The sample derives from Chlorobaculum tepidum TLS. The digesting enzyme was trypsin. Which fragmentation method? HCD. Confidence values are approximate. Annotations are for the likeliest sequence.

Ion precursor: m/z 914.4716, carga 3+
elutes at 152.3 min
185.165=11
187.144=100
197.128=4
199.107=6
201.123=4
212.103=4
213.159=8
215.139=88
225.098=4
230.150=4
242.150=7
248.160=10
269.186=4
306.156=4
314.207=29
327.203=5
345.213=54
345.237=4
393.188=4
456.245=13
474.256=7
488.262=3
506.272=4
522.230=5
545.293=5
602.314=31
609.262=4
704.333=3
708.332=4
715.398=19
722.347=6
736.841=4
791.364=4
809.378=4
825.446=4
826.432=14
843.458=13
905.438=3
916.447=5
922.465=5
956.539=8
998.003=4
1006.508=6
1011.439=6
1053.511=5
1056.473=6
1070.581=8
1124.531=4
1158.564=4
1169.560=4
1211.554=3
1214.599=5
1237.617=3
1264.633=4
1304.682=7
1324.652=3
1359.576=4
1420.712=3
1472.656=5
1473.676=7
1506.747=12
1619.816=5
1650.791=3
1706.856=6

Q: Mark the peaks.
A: internal-LV-CO = 185.165, a2+ = 187.144, b2-H2O+ = 197.128, internal-PT = 199.107, internal-LS = 201.123, internal-LV = 213.159, b2+ = 215.139, internal-HS = 225.098, y2-H2O+ = 230.150, internal-IQ = 242.150, y2+ = 248.160, internal-PAH = 306.156, b3+ = 314.207, y3-H2O+ = 327.203, y3+ = 345.213, internal-PAHS = 393.188, y4-H2O+ = 456.245, y4+ = 474.256, internal-PAHSL = 506.272, y5+ = 545.293, y6+ = 602.314, y7+ = 715.398, y8-H2O+ = 825.446, y8-NH3+ = 826.432, y8+ = 843.458, y17++ = 922.465, y9+ = 956.539, y19-NH3++ = 998.003, y19++ = 1006.508, y10+ = 1070.581, y23++ = 1214.599, y12+ = 1304.682, y14+ = 1506.747, y15+ = 1619.816, y16+ = 1706.856

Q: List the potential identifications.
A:
#1 TLVLSTDPAHSLSDSFNIQLGAEPTK (confidence 99%)

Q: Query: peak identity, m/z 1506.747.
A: m/z 1506.747 represents y14+, namely the last 14 residues (SDSFNIQLGAEPTK), charge 1+.

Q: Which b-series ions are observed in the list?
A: b2 and b3.

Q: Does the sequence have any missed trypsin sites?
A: Zero.